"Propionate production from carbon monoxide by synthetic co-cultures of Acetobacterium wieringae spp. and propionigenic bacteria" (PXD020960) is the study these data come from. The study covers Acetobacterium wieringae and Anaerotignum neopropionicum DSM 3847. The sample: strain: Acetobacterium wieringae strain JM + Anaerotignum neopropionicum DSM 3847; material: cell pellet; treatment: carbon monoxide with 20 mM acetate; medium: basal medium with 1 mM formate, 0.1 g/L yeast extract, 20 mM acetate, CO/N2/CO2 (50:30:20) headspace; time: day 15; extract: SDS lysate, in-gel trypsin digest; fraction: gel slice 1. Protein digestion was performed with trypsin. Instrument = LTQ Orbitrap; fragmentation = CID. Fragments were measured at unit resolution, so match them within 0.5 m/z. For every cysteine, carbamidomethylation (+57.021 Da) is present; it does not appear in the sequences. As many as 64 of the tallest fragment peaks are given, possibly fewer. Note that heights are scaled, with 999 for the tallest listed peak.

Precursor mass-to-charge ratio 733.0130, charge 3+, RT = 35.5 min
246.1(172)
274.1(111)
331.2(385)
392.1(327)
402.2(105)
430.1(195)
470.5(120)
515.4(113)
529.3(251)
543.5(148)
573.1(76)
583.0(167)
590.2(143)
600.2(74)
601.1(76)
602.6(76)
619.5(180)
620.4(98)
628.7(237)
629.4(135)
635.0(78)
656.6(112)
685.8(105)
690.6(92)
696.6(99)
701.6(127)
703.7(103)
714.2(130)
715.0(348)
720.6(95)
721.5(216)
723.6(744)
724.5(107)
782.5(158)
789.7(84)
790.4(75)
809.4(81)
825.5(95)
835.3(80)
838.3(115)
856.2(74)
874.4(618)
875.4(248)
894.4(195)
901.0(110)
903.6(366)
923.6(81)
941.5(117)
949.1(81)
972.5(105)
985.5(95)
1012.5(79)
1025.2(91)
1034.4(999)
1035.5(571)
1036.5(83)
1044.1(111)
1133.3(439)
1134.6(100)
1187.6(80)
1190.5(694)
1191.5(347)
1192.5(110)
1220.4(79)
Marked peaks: y3 = 392.1, b4 = 470.5, y5 or y15+++ = 619.5, y10++ = 628.7, b11++ = 635.0, y11++ = 685.8, b6 = 714.2, y6 = 782.5, b7-H2O = 809.4, b15-H2O++ = 894.4, b15++ = 903.6, b8 = 941.5, y17++ = 1034.4
Best match: EVIKEDINPDDFYNIGCR
Probability: 99%
Alternatives: -
Mods: only the fixed ones
Error: +0.7 ppm
Share of listed intensity explained: 26%
From protein: Lon protease (lon1_2, A0A1F2PIH4)
Protein positions: 77-94
Organism: Acetobacterium wieringae
Observed mass: 2196.017 Da
Order not fixed by the main ion series: V2-K4, E5-D6, P9-D11, Y13-I15, G16-R18